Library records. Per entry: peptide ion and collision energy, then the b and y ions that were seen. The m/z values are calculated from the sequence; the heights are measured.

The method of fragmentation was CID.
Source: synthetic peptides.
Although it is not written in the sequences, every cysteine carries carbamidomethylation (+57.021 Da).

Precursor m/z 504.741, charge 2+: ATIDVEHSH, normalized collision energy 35
<pre>
418.698/100 (y(7)^2+)
723.306/66 (y(6))
836.390/30 (y(7))
608.279/27 (y(5))
469.222/26 (y(8)^2+)
401.203/18 (b(4))
380.168/13 (y(3))
173.092/8 (b(2))
243.109/8 (y(2))
362.156/8 (y(6)^2+)
853.405/8 (b(8))
766.373/6 (b(7))
156.077/5 (y(1))
383.690/5 (b(7)^2+)
427.206/4 (b(8)^2+)
629.314/3 (b(6))
286.176/2 (b(3))
304.643/2 (y(5)^2+)
509.210/2 (y(4))
</pre>

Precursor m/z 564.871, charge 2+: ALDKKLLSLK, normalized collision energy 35
<pre>
556.345/100 (b(5))
472.811/75 (y(8)^2+)
701.492/71 (y(6))
415.297/64 (y(7)^2+)
944.614/38 (y(8))
460.313/36 (y(4))
982.630/36 (b(9))
573.397/33 (y(5))
529.353/32 (y(9)^2+)
782.513/32 (b(7))
829.587/29 (y(7))
347.229/25 (y(3))
669.429/18 (b(6))
869.545/14 (b(8))
185.128/11 (b(2))
260.197/11 (y(2))
300.155/11 (b(3))
428.250/8 (b(4))
435.276/4 (b(8)^2+)
491.818/3 (b(9)^2+)
</pre>

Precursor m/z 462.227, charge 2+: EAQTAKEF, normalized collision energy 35
<pre>
423.224/100 (y(3))
595.309/45 (y(5))
494.261/37 (y(4))
166.086/30 (y(1))
362.187/18 (y(6)^2+)
758.368/16 (b(7))
430.193/14 (b(4))
723.367/12 (y(6))
295.129/8 (y(2))
329.146/7 (b(3))
501.230/7 (b(5))
379.688/6 (b(7)^2+)
201.087/4 (b(2))
629.325/4 (b(6))
397.706/2 (y(7)^2+)
</pre>

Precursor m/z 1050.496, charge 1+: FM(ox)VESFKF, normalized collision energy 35
<pre>
885.417/100 (b(7))
757.323/79 (b(6))
528.282/69 (y(4))
610.254/59 (b(5))
657.324/56 (y(5))
756.393/45 (y(6))
523.222/30 (b(4))
903.428/27 (y(7))
394.180/16 (b(3))
441.250/9 (y(3))
295.111/3 (b(2))
294.181/1 (y(2))
</pre>

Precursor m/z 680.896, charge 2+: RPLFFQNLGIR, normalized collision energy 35
<pre>
1204.684/100 (y(10))
1186.673/43 (b(10))
1073.589/33 (b(9))
994.547/29 (y(8))
537.298/19 (b(9)^2+)
602.846/19 (y(10)^2+)
847.478/19 (y(7))
903.484/19 (b(7))
1016.568/19 (b(8))
458.309/14 (y(4))
1107.631/14 (y(9))
508.787/10 (b(8)^2+)
514.314/10 (b(4))
572.352/10 (y(5))
661.382/10 (b(5))
700.410/10 (y(6))
789.441/10 (b(6))
593.840/5 (b(10)^2+)
</pre>

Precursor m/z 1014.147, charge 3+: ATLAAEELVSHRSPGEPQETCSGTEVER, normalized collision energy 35
<pre>
1071.977/100 (y(19)^2+)
824.918/92 (b(16)^2+)
1392.606/61 (y(12))
1121.511/51 (y(20)^2+)
959.932/48 (y(17)^2+)
1342.615/39 (y(24)^2+)
1242.575/38 (y(22)^2+)
1122.579/37 (b(11))
1178.053/35 (y(21)^2+)
1307.096/34 (y(23)^2+)
1028.461/30 (y(18)^2+)
838.365/27 (y(15)^2+)
696.807/25 (y(12)^2+)
937.404/22 (y(8))
1278.680/21 (b(12))
683.360/20 (b(13)^2+)
1434.675/19 (y(26)^2+)
1378.133/18 (y(25)^2+)
1038.452/17 (y(9))
1365.712/15 (b(13))
1433.662/12 (b(27)^2+)
777.374/11 (y(7))
881.881/11 (y(16)^2+)
1167.495/11 (y(10))
799.420/9 (b(8))
1648.829/8 (b(16))
1675.723/8 (y(15))
760.397/7 (b(15)^2+)
898.488/7 (b(9))
873.444/6 (b(17)^2+)
403.230/5 (y(3))
690.342/5 (y(6))
761.328/5 (y(13)^2+)
639.844/4 (b(12)^2+)
686.336/4 (b(7))
1052.519/4 (b(20)^2+)
1132.534/4 (b(21)^2+)
1369.140/4 (b(26)^2+)
1578.670/3 (y(14))
357.213/2 (b(4))
428.250/2 (b(5))
469.206/2 (y(8)^2+)
532.273/2 (y(4))
557.293/2 (b(6))
633.320/2 (y(5))
648.280/2 (y(11)^2+)
731.886/2 (b(14)^2+)
1295.553/2 (y(11))
1521.649/2 (y(13))
1762.755/2 (y(16))
584.251/1 (y(10)^2+)
789.839/1 (y(14)^2+)
985.520/1 (b(10))
1204.561/1 (b(23)^2+)
</pre>

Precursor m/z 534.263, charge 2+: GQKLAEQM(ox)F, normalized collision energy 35
<pre>
498.303/100 (b(5))
451.724/82 (b(8)^2+)
627.346/77 (b(6))
754.344/76 (y(6))
441.180/61 (y(3))
755.405/59 (b(7))
313.122/43 (y(2))
570.223/40 (y(4))
882.439/39 (y(7))
427.266/35 (b(4))
641.260/32 (y(5))
314.182/25 (b(3))
902.440/19 (b(8))
186.087/15 (b(2))
166.086/6 (y(1))
505.752/4 (y(8)^2+)
378.206/3 (b(7)^2+)
</pre>

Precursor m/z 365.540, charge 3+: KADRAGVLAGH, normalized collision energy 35
<pre>
483.759/100 (y(10)^2+)
448.241/17 (y(9)^2+)
156.077/11 (y(1))
397.219/9 (y(4))
471.267/9 (b(4))
390.727/6 (y(8)^2+)
470.272/6 (b(10)^2+)
284.135/4 (y(3))
213.098/3 (y(2))
406.243/3 (b(8)^2+)
811.478/3 (b(8))
199.113/2 (y(4)^2+)
248.648/2 (y(5)^2+)
349.701/2 (b(7)^2+)
441.761/2 (b(9)^2+)
277.158/1 (y(6)^2+)
496.288/1 (y(5))
</pre>

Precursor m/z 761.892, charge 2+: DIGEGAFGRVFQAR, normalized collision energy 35
<pre>
704.378/100 (y(13)^2+)
554.804/16 (y(10)^2+)
620.352/4 (y(5))
647.836/3 (y(12)^2+)
1277.627/3 (b(12))
1348.664/3 (b(13))
521.283/2 (y(4))
639.317/2 (b(12)^2+)
903.432/2 (b(9))
1002.500/1 (b(10))
1149.569/1 (b(11))
</pre>

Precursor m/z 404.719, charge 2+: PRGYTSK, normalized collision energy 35
<pre>
662.326/100 (b(6))
575.294/62 (b(5))
147.113/37 (y(1))
555.277/26 (y(5))
234.145/20 (y(2))
474.246/20 (b(4))
254.161/19 (b(2))
356.193/11 (y(6)^2+)
335.193/9 (y(3))
237.627/3 (b(4)^2+)
288.150/3 (b(5)^2+)
311.183/3 (b(3))
498.256/3 (y(4))
331.666/2 (b(6)^2+)
711.378/1 (y(6))
</pre>

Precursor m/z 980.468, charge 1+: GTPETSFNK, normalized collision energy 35
<pre>
822.399/100 (y(7))
596.304/29 (y(5))
495.256/9 (y(4))
408.224/8 (y(3))
720.320/4 (b(7))
834.363/4 (b(8))
486.219/2 (b(5))
385.172/1 (b(4))
923.447/1 (y(8))
</pre>

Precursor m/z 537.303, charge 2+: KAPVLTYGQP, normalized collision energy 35
<pre>
958.536/100 (b(9))
509.345/51 (b(5))
479.771/47 (b(9)^2+)
610.392/15 (b(6))
565.262/14 (y(5))
396.261/13 (b(4))
678.346/13 (y(6))
773.456/13 (b(7))
464.214/12 (y(4))
415.742/7 (b(8)^2+)
830.477/6 (b(8))
874.467/6 (y(8))
244.129/4 (y(2))
945.504/4 (y(9))
200.139/3 (b(2))
301.151/3 (y(3))
387.231/2 (b(7)^2+)
305.700/1 (b(6)^2+)
777.414/1 (y(7))
</pre>